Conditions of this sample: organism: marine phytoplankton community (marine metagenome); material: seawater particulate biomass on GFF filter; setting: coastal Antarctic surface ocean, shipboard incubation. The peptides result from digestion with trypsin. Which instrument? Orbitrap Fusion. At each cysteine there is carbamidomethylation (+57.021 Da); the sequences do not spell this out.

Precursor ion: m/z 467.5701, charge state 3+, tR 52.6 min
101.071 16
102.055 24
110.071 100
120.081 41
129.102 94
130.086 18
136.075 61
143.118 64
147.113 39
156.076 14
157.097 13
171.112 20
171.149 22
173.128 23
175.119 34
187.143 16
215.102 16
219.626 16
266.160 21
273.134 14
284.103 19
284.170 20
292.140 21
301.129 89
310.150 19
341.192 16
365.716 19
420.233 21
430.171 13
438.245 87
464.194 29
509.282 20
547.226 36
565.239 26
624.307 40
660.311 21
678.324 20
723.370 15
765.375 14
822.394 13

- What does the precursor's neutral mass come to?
  Subtract 1.00728 from the m/z and multiply the result by 3: 1399.688 Da.

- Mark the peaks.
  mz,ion
110.071,imm H
129.102,y(1)-H2O
130.086,y(1)-NH3
136.075,imm Y
147.113,y(1)
215.102,int. VD
219.626,y(4) 2+
266.160,y(2)-H2O
273.134,a(2)
284.170,y(2)
292.140,int. PGH
301.129,b(2)
341.192,y(3)
420.233,y(4)-H2O
438.245,y(4)
464.194,b(3)
509.282,y(5)
547.226,b(4)-H2O
565.239,b(4)
624.307,y(6)
660.311,b(5)-H2O
678.324,b(5)
723.370,y(7)

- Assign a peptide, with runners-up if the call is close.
  YHYTIVDAPGHK - 0.99

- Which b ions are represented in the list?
  b2, b3, b4 and b5.

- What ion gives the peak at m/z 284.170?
  m/z 284.170 is y(2): the last 2 residues (HK), charge 1+.

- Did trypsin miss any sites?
  Missed cleavages: none.